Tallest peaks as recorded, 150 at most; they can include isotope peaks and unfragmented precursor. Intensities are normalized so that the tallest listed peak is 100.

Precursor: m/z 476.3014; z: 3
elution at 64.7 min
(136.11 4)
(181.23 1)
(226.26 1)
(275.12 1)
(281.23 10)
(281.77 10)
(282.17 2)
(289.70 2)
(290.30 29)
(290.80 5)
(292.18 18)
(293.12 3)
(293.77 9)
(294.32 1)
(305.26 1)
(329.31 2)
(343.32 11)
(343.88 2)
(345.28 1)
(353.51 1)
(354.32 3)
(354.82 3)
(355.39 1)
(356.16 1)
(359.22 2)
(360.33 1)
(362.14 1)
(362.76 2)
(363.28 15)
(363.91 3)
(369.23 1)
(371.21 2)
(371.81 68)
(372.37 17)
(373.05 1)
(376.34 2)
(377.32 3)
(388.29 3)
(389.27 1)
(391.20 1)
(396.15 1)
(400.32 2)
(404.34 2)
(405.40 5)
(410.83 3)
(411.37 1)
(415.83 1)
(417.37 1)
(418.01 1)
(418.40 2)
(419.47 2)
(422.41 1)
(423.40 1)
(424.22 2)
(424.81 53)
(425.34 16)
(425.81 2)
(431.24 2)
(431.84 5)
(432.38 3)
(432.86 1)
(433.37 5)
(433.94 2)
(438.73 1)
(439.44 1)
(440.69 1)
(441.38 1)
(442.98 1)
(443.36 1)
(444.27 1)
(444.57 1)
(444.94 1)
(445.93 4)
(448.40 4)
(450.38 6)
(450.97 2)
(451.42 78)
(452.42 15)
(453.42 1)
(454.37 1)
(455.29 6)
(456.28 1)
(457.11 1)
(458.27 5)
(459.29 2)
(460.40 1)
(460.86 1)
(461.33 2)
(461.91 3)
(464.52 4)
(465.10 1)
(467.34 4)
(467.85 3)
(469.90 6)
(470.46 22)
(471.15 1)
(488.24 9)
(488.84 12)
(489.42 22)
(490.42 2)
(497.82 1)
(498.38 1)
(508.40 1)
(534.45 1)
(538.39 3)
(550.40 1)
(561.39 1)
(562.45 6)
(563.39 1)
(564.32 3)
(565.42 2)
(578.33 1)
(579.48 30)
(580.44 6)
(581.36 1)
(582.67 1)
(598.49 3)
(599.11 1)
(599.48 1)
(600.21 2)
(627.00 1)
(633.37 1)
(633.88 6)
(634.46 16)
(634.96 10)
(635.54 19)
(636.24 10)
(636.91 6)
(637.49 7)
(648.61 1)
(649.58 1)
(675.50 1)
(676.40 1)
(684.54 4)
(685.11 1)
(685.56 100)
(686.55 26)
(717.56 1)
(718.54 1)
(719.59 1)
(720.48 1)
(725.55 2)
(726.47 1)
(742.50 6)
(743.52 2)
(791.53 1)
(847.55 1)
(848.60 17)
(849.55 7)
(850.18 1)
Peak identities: y1+ +K[+304.2071] (451.42) | y2+ +Q (579.48) | y2++ (290.30) | y3+ +Y (742.50) | y3++ (371.81) | y5++ +PV (469.90) | b1+ +[+304.2071]-L (418.40) | b2+ +A (489.42) | b3++ +P (293.77) | b4+ +V (685.56) | b4++ (343.32) | b5+ +Y (848.60) | b5++ (424.81) | b6++ +Q (488.84) | y1-H2O+ (433.37) | y2-NH3+ (562.45) | imm(Y) (136.11) | y1+ 13C (452.42) | b2+ 13C (490.42) | y2-NH3+ 13C (563.39) | y2+ 13C (580.44) | b4+ 13C (686.55) | y3+ 13C (743.52) | b5+ 13C (849.55)
Candidate sequences: {"[+304.2071]-LAPVYQK[+304.2071]": "fairly confident, 90%"}
Elemental formula: C55[13C]14H113N11[15N]4O16
Error: -1.2 ppm
Backbone bonds with an ion: 6 of 6
Source protein: Transforming growth factor-beta-induced protein ig-h3 (TGFBI, Q15582)
Location: 670-676
Neutral mass: 1425.882 Da

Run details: The origin of the sample is Homo sapiens. Sample details: material: cultured cells; extract: OOPS interface (RNA-bound proteins); mixed conditions: mesothelioma patient-derived cell lines 7T, 8T, 13T and healthy primary control cells. Proteins were subjected to digestion with trypsin. The measurements used Orbitrap Fusion Lumos as the mass spectrometer and CID for fragmentation. Expect fragment mass errors of up to 0.5 m/z.